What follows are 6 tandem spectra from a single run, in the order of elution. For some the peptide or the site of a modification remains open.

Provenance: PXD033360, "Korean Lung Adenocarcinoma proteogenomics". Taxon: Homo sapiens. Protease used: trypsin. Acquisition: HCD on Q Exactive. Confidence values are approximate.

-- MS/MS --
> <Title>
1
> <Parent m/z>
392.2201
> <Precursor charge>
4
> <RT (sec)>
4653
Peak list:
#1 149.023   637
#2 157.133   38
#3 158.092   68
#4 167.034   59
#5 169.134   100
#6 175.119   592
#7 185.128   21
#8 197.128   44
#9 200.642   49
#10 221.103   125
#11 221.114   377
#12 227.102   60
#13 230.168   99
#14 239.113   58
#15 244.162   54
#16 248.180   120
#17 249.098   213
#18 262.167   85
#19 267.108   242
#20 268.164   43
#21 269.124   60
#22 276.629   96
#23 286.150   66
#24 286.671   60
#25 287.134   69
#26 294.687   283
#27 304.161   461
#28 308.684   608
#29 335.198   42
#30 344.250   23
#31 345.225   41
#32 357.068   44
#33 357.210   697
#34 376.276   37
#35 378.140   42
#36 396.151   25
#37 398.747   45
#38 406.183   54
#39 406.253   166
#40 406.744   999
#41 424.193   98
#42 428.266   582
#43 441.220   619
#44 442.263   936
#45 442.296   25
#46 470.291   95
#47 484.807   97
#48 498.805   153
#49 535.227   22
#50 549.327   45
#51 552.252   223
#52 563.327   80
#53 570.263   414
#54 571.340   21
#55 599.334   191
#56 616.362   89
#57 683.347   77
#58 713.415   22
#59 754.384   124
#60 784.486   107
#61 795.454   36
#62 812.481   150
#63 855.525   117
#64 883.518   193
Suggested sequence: [TMT6plex]-RTEPVALEHER 99%
Modified residues: a TMT 6/10/11-plex tag on the N-terminus
Species: Homo sapiens
Order not shown by the fragments: R1-T2
Fragment assignments:
175.119	y1 +R
304.161	y2 +E
441.220	y3 +H
221.114	y3 2+
570.263	y4 +E
683.347	y5 +L
754.384	y6 +A
244.162	b2 2+ +[TMT6plex]-RT
616.362	b3 +E
308.684	b3 2+
713.415	b4 +P
357.210	b4 2+
812.481	b5 +V
406.744	b5 2+
883.518	b6 +A
442.263	b6 2+
498.805	b7 2+ +L
563.327	b8 2+ +E
158.092	y1-NH3
286.150	y2-H2O
287.134	y2-NH3
424.193	y3-NH3
552.252	y4-H2O
276.629	y4-H2O 2+
470.291	b2-NH3
599.334	b3-NH3
795.454	b5-NH3
784.486	a5
855.525	a6
157.133	int AL-CO
169.134	int PV-CO
185.128	int AL
197.128	int PV
227.102	int EP
239.113	int EH-CO
249.098	int EH-H2O
267.108	int EH
268.164	int PVA
378.140	int EHE-H2O
396.151	int EHE
230.168	whole tag

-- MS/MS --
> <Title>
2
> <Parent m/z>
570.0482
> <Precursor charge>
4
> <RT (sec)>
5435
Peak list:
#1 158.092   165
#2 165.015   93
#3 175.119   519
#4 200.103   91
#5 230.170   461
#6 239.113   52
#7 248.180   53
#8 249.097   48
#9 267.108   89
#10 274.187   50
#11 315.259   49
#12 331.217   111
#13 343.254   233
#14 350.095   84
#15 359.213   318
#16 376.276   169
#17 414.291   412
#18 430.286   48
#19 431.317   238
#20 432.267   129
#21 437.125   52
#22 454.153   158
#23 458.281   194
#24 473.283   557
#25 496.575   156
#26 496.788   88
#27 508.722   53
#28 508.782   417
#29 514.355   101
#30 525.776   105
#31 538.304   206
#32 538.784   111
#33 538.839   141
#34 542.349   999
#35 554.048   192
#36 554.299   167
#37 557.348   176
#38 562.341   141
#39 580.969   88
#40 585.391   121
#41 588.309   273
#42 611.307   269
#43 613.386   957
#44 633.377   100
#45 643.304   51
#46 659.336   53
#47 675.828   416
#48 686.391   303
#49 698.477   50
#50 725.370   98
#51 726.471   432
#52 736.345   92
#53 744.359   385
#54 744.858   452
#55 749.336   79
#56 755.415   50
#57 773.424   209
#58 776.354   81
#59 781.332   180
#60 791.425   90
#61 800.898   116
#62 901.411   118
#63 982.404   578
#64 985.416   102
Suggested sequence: [TMT6plex]-LAQALHEM[Oxidation]REQHDAQVR 99%
Modified residues: a TMT 6/10/11-plex tag on the N-terminus and oxidation on M8
Species: Homo sapiens
Order not shown by the fragments: M8-Q11, A14-Q15
Fragment assignments:
175.119	y1 +R
274.187	y2 +V
473.283	y4 +AQ
588.309	y5 +D
725.370	y6 +H
643.304	y10 2+
776.354	y12 2+ +HE
343.254	b1 +[TMT6plex]-L
414.291	b2 +A
542.349	b3 +Q
613.386	b4 +A
726.471	b5 +L
432.267	b6 2+ +H
496.788	b7 2+ +E
158.092	y1-NH3
611.307	y10-CH4SO 2+
744.359	y12-CH4SO 2+
315.259	a1
514.355	a3
585.391	a4
698.477	a5
554.048	p-CH4SO 4+
230.170	whole tag
554.299	p-CH4SO 4+ 13C
744.858	y12-CH4SO 2+ 13C

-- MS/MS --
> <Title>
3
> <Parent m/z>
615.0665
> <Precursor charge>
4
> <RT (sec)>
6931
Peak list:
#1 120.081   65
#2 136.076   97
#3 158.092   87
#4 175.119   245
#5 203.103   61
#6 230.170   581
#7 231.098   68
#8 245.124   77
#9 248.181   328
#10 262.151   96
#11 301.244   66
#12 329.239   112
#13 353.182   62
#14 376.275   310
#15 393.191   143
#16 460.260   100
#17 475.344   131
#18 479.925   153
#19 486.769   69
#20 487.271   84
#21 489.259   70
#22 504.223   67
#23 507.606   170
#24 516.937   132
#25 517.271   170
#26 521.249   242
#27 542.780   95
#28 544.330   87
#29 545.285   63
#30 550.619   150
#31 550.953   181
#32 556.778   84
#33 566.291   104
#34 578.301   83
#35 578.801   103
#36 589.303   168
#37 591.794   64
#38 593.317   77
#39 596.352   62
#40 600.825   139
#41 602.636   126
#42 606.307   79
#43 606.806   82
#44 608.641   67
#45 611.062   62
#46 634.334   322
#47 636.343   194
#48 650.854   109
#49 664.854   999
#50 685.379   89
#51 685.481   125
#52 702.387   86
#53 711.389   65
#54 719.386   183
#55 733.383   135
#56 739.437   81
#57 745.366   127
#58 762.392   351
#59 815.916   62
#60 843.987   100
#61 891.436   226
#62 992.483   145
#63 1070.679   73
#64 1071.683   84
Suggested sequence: [TMT6plex]-TEELNREVAGHTEQLQMSR 99%
Modified residues: a TMT 6/10/11-plex tag on the N-terminus
Species: Homo sapiens
Order not shown by the fragments: T1-E2, N5-R6, E7-V8
Fragment assignments:
175.119	y1 +R
262.151	y2 +S
393.191	y3 +M
521.249	y4 +Q
634.334	y5 +L
762.392	y6 +Q
891.436	y7 +E
992.483	y8 +T
460.260	b2 +[TMT6plex]-TE
589.303	b3 +E
702.387	b4 +L
486.769	b6 2+ +NR
600.825	b8 2+ +EV
636.343	b9 2+ +A
664.854	b10 2+ +G
733.383	b11 2+ +H
489.259	b11 3+
608.641	b14 3+ +TEQ
158.092	y1-NH3
245.124	y2-NH3
504.223	y4-NH3
745.366	y6-NH3
542.780	b7-NH3 2+
203.103	int TE-CO
231.098	int TE
230.170	whole tag
487.271	b6 2+ 13C

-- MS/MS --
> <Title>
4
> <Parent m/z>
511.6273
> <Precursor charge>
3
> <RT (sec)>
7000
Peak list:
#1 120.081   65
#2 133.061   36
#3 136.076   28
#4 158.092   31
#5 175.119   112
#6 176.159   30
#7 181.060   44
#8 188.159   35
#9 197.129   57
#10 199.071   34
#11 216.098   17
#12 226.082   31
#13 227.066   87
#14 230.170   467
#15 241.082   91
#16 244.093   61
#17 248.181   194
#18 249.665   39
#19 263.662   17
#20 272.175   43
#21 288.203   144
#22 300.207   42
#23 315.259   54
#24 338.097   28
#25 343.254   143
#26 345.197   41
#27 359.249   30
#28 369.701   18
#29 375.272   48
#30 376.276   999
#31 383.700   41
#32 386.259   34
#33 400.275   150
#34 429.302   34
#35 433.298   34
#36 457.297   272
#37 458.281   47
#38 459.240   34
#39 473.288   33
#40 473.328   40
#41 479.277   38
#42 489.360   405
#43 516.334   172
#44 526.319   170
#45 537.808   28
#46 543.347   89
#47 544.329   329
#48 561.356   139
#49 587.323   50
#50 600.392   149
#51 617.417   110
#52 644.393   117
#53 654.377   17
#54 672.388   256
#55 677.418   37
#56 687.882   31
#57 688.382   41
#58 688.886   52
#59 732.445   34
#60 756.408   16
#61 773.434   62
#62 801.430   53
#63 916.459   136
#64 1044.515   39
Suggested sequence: [TMT6plex]-LGGSQEDQIK[TMT6plex] 99%
Modified residues: a TMT 6/10/11-plex tag on the N-terminus and a TMT 6/10/11-plex tag on K10
Species: Homo sapiens
Order not shown by the fragments: none
Fragment assignments:
376.276	y1 +K[TMT6plex]
489.360	y2 +I
617.417	y3 +Q
732.445	y4 +D
343.254	b1 +[TMT6plex]-L
400.275	b2 +G
457.297	b3 +G
544.329	b4 +S
672.388	b5 +Q
801.430	b6 +E
916.459	b7 +D
1044.515	b8 +Q
359.249	y1-NH3
600.392	y3-NH3
526.319	b4-H2O
654.377	b5-H2O
315.259	a1
429.302	a3
516.334	a4
644.393	a5
773.434	a6
216.098	int SQ
244.093	int DQ
230.170	whole tag

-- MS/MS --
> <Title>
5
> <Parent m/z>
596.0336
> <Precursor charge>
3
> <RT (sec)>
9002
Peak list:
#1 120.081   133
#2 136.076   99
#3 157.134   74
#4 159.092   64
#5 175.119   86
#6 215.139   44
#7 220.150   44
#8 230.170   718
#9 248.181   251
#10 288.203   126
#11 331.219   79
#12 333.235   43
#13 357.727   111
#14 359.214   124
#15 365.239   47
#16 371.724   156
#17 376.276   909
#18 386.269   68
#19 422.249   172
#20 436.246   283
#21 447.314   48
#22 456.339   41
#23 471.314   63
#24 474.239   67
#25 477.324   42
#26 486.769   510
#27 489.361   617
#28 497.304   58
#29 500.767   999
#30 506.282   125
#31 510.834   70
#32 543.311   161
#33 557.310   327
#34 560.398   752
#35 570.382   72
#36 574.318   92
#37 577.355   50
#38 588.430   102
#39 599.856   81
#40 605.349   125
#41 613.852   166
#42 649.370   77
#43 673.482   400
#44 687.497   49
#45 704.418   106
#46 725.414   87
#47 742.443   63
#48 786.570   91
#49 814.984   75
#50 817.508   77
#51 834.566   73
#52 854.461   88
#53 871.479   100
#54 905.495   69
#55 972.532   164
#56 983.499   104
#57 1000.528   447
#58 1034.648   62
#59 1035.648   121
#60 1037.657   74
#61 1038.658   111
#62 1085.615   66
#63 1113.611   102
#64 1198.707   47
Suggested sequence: [TMT6plex]-RQVEEEILALK[TMT6plex] 99%
Modified residues: a TMT 6/10/11-plex tag on the N-terminus and a TMT 6/10/11-plex tag on K11
Species: Homo sapiens
Order not shown by the fragments: Q2-E4
Fragment assignments:
376.276	y1 +K[TMT6plex]
489.361	y2 +L
560.398	y3 +A
673.482	y4 +L
786.570	y5 +I
386.269	b1 +[TMT6plex]-R
742.443	b4 +QVE
371.724	b4 2+
871.479	b5 +E
436.246	b5 2+
1000.528	b6 +E
500.767	b6 2+
1113.611	b7 +I
557.310	b7 2+
613.852	b8 2+ +L
649.370	b9 2+ +A
497.304	b2-NH3
725.414	b4-NH3
854.461	b5-NH3
983.499	b6-NH3
972.532	a6
1085.615	a7
230.170	whole tag

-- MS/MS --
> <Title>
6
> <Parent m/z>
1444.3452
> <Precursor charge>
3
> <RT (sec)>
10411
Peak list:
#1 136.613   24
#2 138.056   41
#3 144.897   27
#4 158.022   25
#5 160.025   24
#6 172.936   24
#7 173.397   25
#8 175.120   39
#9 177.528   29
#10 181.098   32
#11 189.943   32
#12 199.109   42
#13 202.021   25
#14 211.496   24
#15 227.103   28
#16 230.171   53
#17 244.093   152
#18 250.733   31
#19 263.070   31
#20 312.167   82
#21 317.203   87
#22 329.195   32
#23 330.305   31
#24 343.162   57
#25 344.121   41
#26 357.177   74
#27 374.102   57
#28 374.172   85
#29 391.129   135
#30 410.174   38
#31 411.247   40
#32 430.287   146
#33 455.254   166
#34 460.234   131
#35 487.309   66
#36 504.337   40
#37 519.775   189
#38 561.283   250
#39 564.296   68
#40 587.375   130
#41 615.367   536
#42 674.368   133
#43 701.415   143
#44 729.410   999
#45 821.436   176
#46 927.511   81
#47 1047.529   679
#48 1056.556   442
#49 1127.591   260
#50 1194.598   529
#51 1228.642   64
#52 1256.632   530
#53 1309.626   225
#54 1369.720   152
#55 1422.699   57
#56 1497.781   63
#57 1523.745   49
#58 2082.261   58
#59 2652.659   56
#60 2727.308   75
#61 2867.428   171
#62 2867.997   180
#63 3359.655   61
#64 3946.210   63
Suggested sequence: [TMT6plex]-SLGQNPTEAELQDM[Oxidation]INEVDADGNGTIDFPEFLTM[Oxidation]MAR 30%; alternatively [TMT6plex]-SLGQNPTEAELQDMINEVDADGNGTIDFPEFLTM[Oxidation]M[Oxidation]AR 30%; alternatively [TMT6plex]-SLGQNPTEAELQDM[Oxidation]INEVDADGNGTIDFPEFLTMM[Oxidation]AR 25%
Localization is not certain.
Species: Homo sapiens
Fragment assignments (top candidate):
175.120	y1 +R
317.203	b1 +[TMT6plex]-S
430.287	b2 +L
487.309	b3 +G
615.367	b4 +Q
729.410	b5 +N
927.511	b7 +PT
1056.556	b8 +E
1127.591	b9 +A
1256.632	b10 +E
1369.720	b11 +L
1497.781	b12 +Q
460.234	y4-CH4SO
561.283	y5-CH4SO
674.368	y6-CH4SO
821.436	y7-CH4SO
1047.529	y9-CH4SO
1194.598	y10-CH4SO
1309.626	y11-CH4SO
587.375	a4
701.415	a5
1228.642	a10
181.098	int PT-H2O
199.109	int PT
227.103	int PE
244.093	int QD
263.070	int DM[Oxidation]
343.162	int NEV
344.121	int DGNG
357.177	int LQD
374.172	int FPE
391.129	int QDM[Oxidation]
230.171	whole tag